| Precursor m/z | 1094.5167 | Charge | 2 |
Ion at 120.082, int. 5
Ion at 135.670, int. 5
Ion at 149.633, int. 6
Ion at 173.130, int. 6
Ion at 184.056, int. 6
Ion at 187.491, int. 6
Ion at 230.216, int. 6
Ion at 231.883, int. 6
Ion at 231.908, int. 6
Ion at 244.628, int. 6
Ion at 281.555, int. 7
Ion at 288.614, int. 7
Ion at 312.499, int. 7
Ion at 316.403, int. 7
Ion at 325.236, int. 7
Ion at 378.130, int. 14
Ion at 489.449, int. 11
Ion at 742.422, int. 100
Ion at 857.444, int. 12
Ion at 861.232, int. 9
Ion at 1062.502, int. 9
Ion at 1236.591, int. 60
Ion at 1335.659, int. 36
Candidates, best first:
1. VTFDDFQVSEYDPSGNLVR, 0.60
2. anything else, 0.40
Fragment annotation:
* 120.08 = imm. F
* 173.13 = a2+
* 378.13 = internal FDD
* 742.42 = y7+
* 857.44 = y8+
* 1236.59 = y11+
* 1335.66 = y12+

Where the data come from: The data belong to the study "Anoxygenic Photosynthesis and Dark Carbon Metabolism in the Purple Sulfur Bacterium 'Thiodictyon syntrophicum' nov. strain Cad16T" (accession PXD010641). Sample source (organism): Candidatus Thiodictyon syntrophicum str. Cad16. The sample: strain: Cad16T; genome: GCA_002813775.1; material: cells from in situ dialysis bag culture; medium: autotrophic Pfennig's medium II; setting: Lake Cadagno chemocline, in situ. Digestion: trypsin. The peptide ions were fragmented by HCD; the mass spectrometer was Q Exactive.